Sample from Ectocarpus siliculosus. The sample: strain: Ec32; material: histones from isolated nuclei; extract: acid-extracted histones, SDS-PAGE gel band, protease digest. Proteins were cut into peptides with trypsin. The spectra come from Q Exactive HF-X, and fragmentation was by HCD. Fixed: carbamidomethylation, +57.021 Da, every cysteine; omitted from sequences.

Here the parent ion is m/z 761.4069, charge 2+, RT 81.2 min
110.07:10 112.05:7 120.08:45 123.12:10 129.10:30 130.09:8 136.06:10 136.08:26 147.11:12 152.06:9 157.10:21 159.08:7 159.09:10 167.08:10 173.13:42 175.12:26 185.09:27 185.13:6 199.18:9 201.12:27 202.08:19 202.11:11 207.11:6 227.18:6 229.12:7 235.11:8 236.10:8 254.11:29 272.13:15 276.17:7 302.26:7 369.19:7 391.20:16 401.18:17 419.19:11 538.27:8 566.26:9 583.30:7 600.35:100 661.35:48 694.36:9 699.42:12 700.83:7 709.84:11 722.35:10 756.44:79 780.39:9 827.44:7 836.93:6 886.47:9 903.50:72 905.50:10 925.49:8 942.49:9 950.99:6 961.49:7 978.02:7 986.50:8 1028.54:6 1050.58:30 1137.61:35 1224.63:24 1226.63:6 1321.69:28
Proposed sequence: SLPSSFFGVPNLTR
P(correct): 99%
Modifications: none
Chemical formula: C70H108N18O20
Monoisotopic mass: 1520.7987 Da
Matched intensity: 66%
Backbone bonds with an ion: 9 of 13
Species: Ectocarpus siliculosus
Order not shown by the fragments: S1-L2, G8-V9, P10-L12
Matched peaks:
110.07 10 unassigned
112.05 7 unassigned
120.08 45 Imm-F
123.12 10 unassigned
129.10 30 int. GV-CO
130.09 8 unassigned
136.06 10 unassigned
136.08 26 unassigned
147.11 12 unassigned
152.06 9 unassigned
157.10 21 int. GV
159.08 7 unassigned
159.09 10 unassigned
167.08 10 int. PS-H2O
173.13 42 a2+
175.12 26 y1+
185.09 27 int. PS
185.13 6 unassigned
199.18 9 unassigned
201.12 27 b2+
202.08 19 unassigned
202.11 11 unassigned
207.11 6 int. SF-CO
227.18 6 unassigned
229.12 7 unassigned
235.11 8 int. SF
236.10 8 unassigned
254.11 29 int. PSS-H2O
272.13 15 int. PSS
276.17 7 y2+
302.26 7 unassigned
369.19 7 unassigned
391.20 16 unassigned
401.18 17 unassigned
419.19 11 int. PSSF
538.27 8 unassigned
566.26 9 int. PSSFF
583.30 7 unassigned
600.35 100 y5+
661.35 48 y12++
694.36 9 unassigned
699.42 12 unassigned
700.83 7 unassigned
709.84 11 unassigned
722.35 10 unassigned
756.44 79 y7+
780.39 9 unassigned
827.44 7 unassigned
836.93 6 unassigned
886.47 9 unassigned
903.50 72 y8+
905.50 10 unassigned
925.49 8 unassigned
942.49 9 unassigned
950.99 6 unassigned
961.49 7 unassigned
978.02 7 unassigned
986.50 8 unassigned
1028.54 6 unassigned
1050.58 30 y9+
1137.61 35 y10+
1224.63 24 y11+
1226.63 6 unassigned
1321.69 28 y12+